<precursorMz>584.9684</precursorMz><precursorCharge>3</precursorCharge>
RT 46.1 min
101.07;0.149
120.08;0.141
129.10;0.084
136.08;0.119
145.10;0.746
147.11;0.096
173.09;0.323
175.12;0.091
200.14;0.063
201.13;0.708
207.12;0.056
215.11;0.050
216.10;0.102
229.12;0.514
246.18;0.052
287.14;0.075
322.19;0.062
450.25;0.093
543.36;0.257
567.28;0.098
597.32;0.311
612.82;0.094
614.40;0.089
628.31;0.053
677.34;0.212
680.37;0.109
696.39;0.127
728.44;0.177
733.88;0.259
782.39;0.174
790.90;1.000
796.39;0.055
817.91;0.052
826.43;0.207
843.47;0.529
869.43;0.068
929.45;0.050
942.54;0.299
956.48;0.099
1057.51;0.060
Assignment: TANLERDEQVFQFR (0.99)
PTMs: none | Formula: C76H117N23O25 | Mass error: +13.8 ppm | Explained intensity: 54% | Backbone bonds with an ion: 11 of 13 | Protein match: Uncharacterized protein (C122C_1007, A0A9Q3SZ30) | Protein positions: 88-101 | Order not fixed by the main ion series: R6-E8
What each peak is:
101.07;0.149 (immonium Q)
120.08;0.141 (immonium F)
129.10;0.084 (unassigned)
136.08;0.119 (unassigned)
145.10;0.746 (a2)
147.11;0.096 (unassigned)
173.09;0.323 (b2)
175.12;0.091 (y1)
200.14;0.063 (unassigned)
201.13;0.708 (unassigned)
207.12;0.056 (unassigned)
215.11;0.050 (unassigned)
216.10;0.102 (unassigned)
229.12;0.514 (unassigned)
246.18;0.052 (unassigned)
287.14;0.075 (b3)
322.19;0.062 (y2)
450.25;0.093 (y3)
543.36;0.257 (unassigned)
567.28;0.098 (unassigned)
597.32;0.311 (y4)
612.82;0.094 (y9^2)
614.40;0.089 (unassigned)
628.31;0.053 (unassigned)
677.34;0.212 (y10^2)
680.37;0.109 (unassigned)
696.39;0.127 (y5)
728.44;0.177 (unassigned)
733.88;0.259 (y11^2)
782.39;0.174 (b7-18)
790.90;1.000 (y12^2)
796.39;0.055 (unassigned)
817.91;0.052 (y13-17^2)
826.43;0.207 (y13^2)
843.47;0.529 (unassigned)
869.43;0.068 (unassigned)
929.45;0.050 (b8)
942.54;0.299 (unassigned)
956.48;0.099 (unassigned)
1057.51;0.060 (b9)
Another precursor seems to contribute: DLVDNAPSIVK [z=2] - y1 147.11, b2 229.12, y2 246.18, y5 543.36, y6 614.40, y7 728.44, y8 843.47, y9 942.54

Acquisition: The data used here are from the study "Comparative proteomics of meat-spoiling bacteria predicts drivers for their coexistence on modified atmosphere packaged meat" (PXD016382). Conditions of this sample: material: bacterial cells; medium: meat simulation medium; time: exponential growth phase. Digest: trypsin. The fragmentation method was HCD, and the measurements were made on Q Exactive HF-X.